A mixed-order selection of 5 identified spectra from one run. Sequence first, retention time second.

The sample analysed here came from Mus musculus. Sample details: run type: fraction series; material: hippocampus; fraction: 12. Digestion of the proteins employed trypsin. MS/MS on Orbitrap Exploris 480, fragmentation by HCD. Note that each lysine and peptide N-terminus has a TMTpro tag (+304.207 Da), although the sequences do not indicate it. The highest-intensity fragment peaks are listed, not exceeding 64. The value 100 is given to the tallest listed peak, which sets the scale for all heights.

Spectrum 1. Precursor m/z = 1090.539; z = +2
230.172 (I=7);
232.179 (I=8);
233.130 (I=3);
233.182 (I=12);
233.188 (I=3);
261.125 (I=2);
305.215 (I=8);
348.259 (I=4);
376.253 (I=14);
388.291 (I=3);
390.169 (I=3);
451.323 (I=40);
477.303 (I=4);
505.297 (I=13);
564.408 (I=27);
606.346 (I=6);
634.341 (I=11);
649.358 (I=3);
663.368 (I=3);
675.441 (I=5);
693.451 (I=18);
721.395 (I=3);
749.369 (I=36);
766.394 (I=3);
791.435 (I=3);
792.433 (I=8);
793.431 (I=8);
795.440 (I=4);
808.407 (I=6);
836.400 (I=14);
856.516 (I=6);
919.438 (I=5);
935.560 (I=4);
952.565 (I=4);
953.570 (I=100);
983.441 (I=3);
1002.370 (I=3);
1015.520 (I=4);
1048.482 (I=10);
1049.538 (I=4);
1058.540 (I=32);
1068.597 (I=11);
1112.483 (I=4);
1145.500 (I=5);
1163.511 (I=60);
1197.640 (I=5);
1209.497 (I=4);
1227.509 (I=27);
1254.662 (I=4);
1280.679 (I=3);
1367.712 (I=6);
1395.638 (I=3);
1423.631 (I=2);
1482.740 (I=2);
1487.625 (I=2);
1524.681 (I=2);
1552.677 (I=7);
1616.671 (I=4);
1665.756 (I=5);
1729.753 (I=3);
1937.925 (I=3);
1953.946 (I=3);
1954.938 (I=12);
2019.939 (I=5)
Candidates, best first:
#1 AEEDSM[Oxidation]EDPYELK	99%
Explained peaks: 953.570: y5+; 1163.511: b8-CH4SO+; 451.323: y1+; 749.369: b4+; 1058.540: precursor-CH4SO++; 564.408: y2+; 1227.509: b8+; 693.451: y3+; 376.253: b1+; 836.400: b5+; 505.297: b2+; 634.341: b3+; 1068.597: y6+; 1048.482: b7-CH4SO+; 305.215: whole tag; 1552.677: b11-CH4SO+; 606.346: a3+; 856.516: y4+; 808.407: a5+; 1367.712: y9-CH4SO+; 919.438: b6-CH4SO+; 675.441: y3-H2O+; 1197.640: y7+; 1665.756: b12-CH4SO+; 1112.483: b7+; 935.560: y5-H2O+; 348.259: a1+; 1209.497: b8-H2O+; 477.303: a2+; 1616.671: b11+; 233.130: internal-PY-CO; 1280.679: y8-CH4SO+; 1729.753: b12+; 390.169: internal-PYE; 983.441: b6+; 1423.631: b10-CH4SO+; 1482.740: y10-CH4SO+; 1487.625: b10+; 261.125: internal-PY
Retention time: 88.7 min

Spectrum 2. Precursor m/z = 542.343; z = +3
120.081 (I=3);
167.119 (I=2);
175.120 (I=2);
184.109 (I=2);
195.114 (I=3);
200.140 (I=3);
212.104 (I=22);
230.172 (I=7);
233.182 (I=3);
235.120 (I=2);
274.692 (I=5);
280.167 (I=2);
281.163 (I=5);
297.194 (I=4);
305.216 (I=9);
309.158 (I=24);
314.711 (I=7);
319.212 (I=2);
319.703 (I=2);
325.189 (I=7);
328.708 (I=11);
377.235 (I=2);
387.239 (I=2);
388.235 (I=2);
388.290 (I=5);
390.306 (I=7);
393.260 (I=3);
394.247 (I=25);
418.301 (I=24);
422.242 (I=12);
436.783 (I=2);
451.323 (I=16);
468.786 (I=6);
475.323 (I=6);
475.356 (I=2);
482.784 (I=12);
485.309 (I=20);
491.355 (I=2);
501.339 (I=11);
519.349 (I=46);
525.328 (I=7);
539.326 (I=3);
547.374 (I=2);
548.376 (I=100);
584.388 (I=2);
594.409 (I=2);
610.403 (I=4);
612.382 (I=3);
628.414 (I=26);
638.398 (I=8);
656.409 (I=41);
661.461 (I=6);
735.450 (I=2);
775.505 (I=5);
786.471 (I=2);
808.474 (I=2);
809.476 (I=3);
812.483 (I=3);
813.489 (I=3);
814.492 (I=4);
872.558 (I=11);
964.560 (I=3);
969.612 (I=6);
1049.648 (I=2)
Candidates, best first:
#1 LTHPPNIPK	99%
Explained peaks: 548.376: y2+; 519.349: b2+; 656.409: b3+; 628.414: a3+; 418.301: b1+; 309.158: internal-PPN; 212.104: internal-PN; 485.309: y6++; 451.323: y1+; 482.784: b6++; 422.242: internal-PPNI; 501.339: b2-H2O+; 328.708: b3++; 872.558: y5+; 305.216: whole tag; 638.398: b3-H2O+; 390.306: a1+; 325.189: internal-PNI; 661.461: y3+; 969.612: y6+; 274.692: y2++; 775.505: y4+; 195.114: internal-PP; 539.326: b7++; 964.560: b6+; 436.783: y5++; 184.109: internal-PN-CO; 491.355: a2+; 235.120: internal-HP; 319.703: b3-H2O++; 735.450: b4-H2O+; 377.235: b4++; 167.119: internal-PP-CO
Retention time: 86.5 min

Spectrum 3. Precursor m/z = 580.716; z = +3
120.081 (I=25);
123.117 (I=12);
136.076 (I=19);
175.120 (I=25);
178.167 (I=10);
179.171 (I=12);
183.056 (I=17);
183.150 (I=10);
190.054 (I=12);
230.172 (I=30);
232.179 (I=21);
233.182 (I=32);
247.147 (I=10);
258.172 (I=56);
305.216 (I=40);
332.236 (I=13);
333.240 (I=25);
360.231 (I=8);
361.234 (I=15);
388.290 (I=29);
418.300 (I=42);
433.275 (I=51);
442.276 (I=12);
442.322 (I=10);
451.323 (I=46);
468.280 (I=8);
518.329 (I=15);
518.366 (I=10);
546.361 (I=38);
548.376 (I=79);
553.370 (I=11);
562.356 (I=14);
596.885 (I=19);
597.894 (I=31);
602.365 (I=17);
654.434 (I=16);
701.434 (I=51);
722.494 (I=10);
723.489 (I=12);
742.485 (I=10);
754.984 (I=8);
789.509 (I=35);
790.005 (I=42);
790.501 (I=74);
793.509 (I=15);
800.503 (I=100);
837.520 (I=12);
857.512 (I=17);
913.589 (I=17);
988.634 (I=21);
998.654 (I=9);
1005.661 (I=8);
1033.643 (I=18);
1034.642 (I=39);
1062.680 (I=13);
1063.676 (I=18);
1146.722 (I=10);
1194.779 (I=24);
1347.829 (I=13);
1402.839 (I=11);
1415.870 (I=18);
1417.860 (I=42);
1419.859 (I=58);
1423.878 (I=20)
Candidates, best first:
#1 QLPVDKK	95%
Explained peaks: 433.275: b1+; 451.323: y1+; 305.216: whole tag; 546.361: b2+; 597.894: y5++; 1194.779: y5+; 857.512: b5+; 654.434: y6++; 518.366: a2+; 442.322: y2++; 742.485: b4+; 998.654: y3+
Retention time: 81.8 min

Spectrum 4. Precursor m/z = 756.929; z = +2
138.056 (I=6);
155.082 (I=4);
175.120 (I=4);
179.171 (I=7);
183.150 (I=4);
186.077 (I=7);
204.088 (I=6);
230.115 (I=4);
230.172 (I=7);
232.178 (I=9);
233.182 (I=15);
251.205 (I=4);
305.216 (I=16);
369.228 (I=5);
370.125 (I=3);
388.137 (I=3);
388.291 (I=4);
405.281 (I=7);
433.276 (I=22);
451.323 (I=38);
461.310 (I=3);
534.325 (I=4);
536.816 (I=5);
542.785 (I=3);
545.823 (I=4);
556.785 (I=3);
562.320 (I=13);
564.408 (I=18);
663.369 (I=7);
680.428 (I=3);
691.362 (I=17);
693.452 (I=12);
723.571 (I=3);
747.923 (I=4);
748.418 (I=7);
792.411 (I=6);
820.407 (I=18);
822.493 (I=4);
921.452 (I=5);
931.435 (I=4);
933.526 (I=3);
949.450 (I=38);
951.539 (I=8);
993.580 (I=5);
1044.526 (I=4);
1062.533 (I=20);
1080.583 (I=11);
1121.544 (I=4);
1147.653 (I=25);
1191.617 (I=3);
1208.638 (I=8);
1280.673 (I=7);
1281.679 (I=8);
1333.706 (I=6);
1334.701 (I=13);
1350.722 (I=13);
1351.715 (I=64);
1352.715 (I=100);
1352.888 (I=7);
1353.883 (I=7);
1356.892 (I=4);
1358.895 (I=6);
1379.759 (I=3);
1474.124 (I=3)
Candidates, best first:
#1 QEEEEIK	99%
Explained peaks: 451.323: y1+; 949.450: b5+; 433.276: b1+; 1062.533: b6+; 564.408: y2+; 820.407: b4+; 691.362: b3+; 305.216: whole tag; 562.320: b2+; 693.452: y3+; 1080.583: y6+; 951.539: y5+; 405.281: a1+; 748.418: precursor-NH3++; 663.369: a3+; 792.411: a4+; 921.452: a5+; 747.923: precursor-H2O++; 822.493: y4+; 534.325: a2+; 931.435: b5-H2O+; 1044.526: b6-H2O+; 933.526: y5-H2O+; 370.125: internal-EEE-H2O; 388.137: internal-EEE
Retention time: 56.0 min

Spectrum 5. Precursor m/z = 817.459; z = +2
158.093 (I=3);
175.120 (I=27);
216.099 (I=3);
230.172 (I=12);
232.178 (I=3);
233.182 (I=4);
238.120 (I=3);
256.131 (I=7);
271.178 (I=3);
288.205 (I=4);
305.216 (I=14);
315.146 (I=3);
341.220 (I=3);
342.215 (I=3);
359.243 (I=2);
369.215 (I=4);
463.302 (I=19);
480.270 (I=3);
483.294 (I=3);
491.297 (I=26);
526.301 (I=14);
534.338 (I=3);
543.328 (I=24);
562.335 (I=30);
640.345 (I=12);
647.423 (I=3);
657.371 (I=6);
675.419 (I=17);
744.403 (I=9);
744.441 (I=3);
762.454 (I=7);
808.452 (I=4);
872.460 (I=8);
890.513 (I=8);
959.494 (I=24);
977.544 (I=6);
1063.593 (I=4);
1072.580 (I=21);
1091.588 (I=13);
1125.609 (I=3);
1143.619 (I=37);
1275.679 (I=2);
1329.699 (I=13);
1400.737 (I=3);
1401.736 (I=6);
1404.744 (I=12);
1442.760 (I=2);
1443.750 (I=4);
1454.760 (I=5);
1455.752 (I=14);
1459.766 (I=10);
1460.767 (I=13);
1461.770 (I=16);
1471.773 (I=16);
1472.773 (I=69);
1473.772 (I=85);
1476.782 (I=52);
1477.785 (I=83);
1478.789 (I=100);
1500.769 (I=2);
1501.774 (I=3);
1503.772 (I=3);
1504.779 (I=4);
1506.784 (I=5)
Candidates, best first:
#1 WALSQSNPSALR	99%
Explained peaks: 1143.619: y11+; 562.335: b2+; 175.120: y1+; 491.297: b1+; 543.328: y5+; 959.494: y9+; 1072.580: y10+; 463.302: a1+; 675.419: b3+; 305.216: whole tag; 526.301: y5-NH3+; 1091.588: b7+; 640.345: y6-NH3+; 744.403: y7+; 872.460: y8+; 890.513: b5+; 762.454: b4+; 256.131: internal-PSA; 657.371: y6+; 977.544: b6+; 288.205: y2+; 808.452: precursor-H2O++; 1063.593: a7+; 369.215: internal-PSAL; 1443.750: b11-NH3+ M+1; 744.441: b4-H2O+; 647.423: a3+; 158.093: y1-NH3+; 271.178: y2-NH3+; 342.215: y3-NH3+; 534.338: a2+; 1125.609: y11-H2O+; 238.120: internal-PSA-H2O; 1442.760: b11-NH3+; 1275.679: b9+; 359.243: y3+
Retention time: 89.9 min